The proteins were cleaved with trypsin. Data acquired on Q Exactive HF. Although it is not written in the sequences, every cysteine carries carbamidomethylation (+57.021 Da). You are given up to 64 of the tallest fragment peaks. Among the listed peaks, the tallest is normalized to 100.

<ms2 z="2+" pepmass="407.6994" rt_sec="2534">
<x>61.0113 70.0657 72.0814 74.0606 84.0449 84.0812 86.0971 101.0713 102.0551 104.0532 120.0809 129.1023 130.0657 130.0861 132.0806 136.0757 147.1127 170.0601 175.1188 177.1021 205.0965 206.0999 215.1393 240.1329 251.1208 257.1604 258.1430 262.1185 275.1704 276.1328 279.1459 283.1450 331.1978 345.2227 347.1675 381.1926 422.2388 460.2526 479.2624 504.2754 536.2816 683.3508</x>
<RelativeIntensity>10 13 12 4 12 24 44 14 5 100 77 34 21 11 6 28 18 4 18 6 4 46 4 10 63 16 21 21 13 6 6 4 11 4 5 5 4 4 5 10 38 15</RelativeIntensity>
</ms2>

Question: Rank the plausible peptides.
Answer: MFGGFQK (prob. 99%)

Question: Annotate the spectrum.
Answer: 84.0449 is immonium Q-NH3 | 84.0812 is immonium K-NH3 | 101.0713 is immonium Q | 104.0532 is immonium M | 120.0809 is immonium F | 129.1023 is y1-H2O | 130.0861 is y1-NH3 | 147.1127 is y1 | 177.1021 is internal FG-CO | 205.0965 is internal FG | 240.1329 is y4++ | 251.1208 is a2 | 257.1604 is y2-H2O | 258.1430 is y2-NH3 | 262.1185 is internal FGG | 275.1704 is y2 | 276.1328 is internal FQ | 422.2388 is y3 | 479.2624 is y4 | 536.2816 is y5 | 683.3508 is y6

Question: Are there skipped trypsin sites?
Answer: Zero missed sites.